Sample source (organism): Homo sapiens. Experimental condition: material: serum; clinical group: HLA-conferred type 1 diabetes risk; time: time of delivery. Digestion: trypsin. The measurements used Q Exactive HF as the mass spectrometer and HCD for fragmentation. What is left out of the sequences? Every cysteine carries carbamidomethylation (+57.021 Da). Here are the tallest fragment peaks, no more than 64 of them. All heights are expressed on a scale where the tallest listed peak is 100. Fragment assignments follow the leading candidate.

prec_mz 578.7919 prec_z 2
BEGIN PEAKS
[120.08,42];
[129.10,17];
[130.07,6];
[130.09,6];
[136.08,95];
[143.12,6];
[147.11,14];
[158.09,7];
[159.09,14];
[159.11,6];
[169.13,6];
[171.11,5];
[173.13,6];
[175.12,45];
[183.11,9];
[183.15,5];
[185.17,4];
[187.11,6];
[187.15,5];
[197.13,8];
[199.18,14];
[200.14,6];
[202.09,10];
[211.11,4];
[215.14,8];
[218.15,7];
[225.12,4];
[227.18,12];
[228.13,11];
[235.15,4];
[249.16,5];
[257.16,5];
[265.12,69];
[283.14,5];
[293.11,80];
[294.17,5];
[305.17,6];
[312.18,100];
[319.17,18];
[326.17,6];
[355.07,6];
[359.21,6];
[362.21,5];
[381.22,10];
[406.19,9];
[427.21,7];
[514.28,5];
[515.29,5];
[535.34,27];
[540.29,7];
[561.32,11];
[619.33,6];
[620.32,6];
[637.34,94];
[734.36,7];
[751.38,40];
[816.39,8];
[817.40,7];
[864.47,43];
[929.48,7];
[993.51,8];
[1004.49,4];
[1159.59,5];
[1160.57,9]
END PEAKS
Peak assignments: 175.12 [y1 +R], 312.18 [y2 +H], 427.21 [y3 +D], 540.29 [y4 +L], 637.34 [y5 +P], 319.17 [y5++], 751.38 [y6 +N], 864.47 [y7 +L], 993.51 [y8 +E], 293.11 [b2 +YE], 406.19 [b3 +L], 158.09 [y1-NH3], 619.33 [y5-H2O], 620.32 [y5-NH3], 734.36 [y6-NH3], 265.12 [a2], 200.14 [internal LN-CO], 228.13 [internal LN], 326.17 [internal PLD], 136.08 [Imm-Y]
Best candidate: YELNPLDHR
Conf.: firm
Not ruled out: none in contention
Mods: none
Molecular formula: C51H77N15O16
Matched intensity: 64%
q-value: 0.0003
Specificity: one end was not made by the enzyme
Order not fixed by the main ion series: none